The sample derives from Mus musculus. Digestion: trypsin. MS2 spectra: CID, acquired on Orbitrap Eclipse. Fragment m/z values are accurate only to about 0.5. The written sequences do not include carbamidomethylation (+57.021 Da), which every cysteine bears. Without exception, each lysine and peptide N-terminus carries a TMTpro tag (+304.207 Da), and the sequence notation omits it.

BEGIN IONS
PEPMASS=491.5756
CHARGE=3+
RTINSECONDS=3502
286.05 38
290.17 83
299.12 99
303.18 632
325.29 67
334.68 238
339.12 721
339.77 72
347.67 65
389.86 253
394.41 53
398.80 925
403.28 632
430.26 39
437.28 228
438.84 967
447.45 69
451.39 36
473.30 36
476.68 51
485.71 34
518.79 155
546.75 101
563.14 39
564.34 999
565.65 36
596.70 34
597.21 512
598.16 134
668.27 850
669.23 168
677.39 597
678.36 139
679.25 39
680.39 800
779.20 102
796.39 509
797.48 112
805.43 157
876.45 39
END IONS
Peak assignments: y2 at 290.17, y3 at 437.28, y4 at 597.21, y4++ at 299.12, y5 at 668.27, y5++ at 334.68, y6 at 796.39, y6++ at 398.80, b3 at 564.34, b4 at 677.39, b5 at 805.43, b5++ at 403.28, b6 at 876.45, b6++ at 438.84, y6-H2O++ at 389.86, b5-H2O++ at 394.41, precursor-H2O+++ at 485.71, y4 iso1 at 598.16, y5 iso1 at 669.23, b4 iso1 at 678.36, y6 iso1 at 797.48
Peptide call: DSGIQACFDR [0.99]
Mass error: -0.0 ppm | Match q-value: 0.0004 | Organism: Mus musculus